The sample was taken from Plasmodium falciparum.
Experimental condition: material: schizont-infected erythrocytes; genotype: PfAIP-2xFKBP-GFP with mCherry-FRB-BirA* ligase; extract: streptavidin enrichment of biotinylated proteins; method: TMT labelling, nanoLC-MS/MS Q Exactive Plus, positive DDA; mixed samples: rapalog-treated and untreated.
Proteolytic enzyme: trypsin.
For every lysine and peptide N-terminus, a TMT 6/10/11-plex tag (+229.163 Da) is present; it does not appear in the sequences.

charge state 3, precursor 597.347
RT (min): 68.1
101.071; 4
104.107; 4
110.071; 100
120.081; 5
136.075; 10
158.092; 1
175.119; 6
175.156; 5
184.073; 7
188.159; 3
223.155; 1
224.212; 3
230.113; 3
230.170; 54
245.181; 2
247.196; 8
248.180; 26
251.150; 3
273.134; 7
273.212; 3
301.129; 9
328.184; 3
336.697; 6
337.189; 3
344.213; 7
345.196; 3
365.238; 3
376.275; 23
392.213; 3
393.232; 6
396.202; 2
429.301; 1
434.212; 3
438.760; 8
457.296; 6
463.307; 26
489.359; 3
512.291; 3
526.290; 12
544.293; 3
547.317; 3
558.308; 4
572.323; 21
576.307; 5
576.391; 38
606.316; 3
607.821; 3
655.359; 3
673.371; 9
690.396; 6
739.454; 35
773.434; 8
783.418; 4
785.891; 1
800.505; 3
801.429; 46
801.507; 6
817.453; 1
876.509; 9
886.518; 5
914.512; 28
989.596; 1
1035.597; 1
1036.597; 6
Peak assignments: 101.071 -> Q immonium | 110.071 -> H immonium | 136.075 -> Y immonium | 223.155 -> y2-H2O++ | 230.113 -> internal TQ | 230.170 -> cleaved tag | 251.150 -> internal IH | 273.134 -> internal HY-CO | 301.129 -> internal HY | 344.213 -> b1 | 376.275 -> y1 | 429.301 -> a2 | 438.760 -> y5++ | 457.296 -> b2 | 463.307 -> y2 | 526.290 -> b7++ | 572.323 -> b3 | 576.391 -> y3 | 607.821 -> b8++ | 655.359 -> b4-H2O | 673.371 -> b4 | 739.454 -> y4 | 773.434 -> a5 | 783.418 -> b5-H2O | 801.429 -> b5 | 876.509 -> y5 | 886.518 -> a6 | 914.512 -> b6 | 989.596 -> y6
Candidates, best first:
  NIDTQIHYLSK	secure, 99%
Monoisotopic mass: 1789.0140 Da; Share of listed intensity explained: 76%; Source protein: DNA-directed DNA polymerase (PF3D7_0630300, C6KTD8); Organism: Plasmodium falciparum; Precursor neutral mass: 1789.019 Da